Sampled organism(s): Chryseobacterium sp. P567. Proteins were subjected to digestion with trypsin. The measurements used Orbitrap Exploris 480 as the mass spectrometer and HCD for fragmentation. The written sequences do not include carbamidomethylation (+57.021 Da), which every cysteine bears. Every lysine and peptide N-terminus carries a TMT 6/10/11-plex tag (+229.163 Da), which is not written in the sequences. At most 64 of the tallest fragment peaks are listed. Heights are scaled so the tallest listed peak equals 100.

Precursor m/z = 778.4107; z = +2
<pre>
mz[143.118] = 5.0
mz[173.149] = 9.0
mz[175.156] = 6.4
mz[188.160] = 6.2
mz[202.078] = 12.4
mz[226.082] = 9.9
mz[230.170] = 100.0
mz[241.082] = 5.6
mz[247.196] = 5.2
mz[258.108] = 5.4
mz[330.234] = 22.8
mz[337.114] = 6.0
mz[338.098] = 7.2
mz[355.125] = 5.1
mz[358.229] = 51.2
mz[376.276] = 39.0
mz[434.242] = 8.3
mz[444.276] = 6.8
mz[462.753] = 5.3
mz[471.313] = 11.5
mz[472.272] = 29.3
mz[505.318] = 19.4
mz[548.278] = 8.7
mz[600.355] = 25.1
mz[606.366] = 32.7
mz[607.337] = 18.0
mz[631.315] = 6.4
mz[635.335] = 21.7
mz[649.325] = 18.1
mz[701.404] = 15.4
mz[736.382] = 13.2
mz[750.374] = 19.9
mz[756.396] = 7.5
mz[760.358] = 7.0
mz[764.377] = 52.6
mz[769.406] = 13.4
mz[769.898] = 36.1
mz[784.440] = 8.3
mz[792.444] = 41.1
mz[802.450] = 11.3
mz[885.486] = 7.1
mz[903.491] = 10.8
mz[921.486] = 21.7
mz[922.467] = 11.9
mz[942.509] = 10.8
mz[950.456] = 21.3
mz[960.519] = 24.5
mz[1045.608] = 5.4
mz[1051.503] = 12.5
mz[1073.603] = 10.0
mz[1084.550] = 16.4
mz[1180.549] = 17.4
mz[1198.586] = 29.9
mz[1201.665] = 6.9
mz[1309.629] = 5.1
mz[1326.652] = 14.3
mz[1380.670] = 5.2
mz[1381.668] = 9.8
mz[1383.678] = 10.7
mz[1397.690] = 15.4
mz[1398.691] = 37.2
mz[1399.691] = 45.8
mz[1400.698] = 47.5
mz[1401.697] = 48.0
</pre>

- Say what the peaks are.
  y1 376.276; y2 505.318; y3 606.366; y4 792.444; y5 921.486; y6 1084.550; y7 1198.586; b1 358.229; b2 472.272; b3 635.335; b4 764.377; b5 950.456; b6 1051.503; b7 1180.549; a1 330.234; a2 444.276; a3 607.337; a4 736.382; a5 922.467; parent-18^2 769.406; parent-17^2 769.898; whole tag 230.170

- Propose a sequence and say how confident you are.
  - QNYEWTEK 99%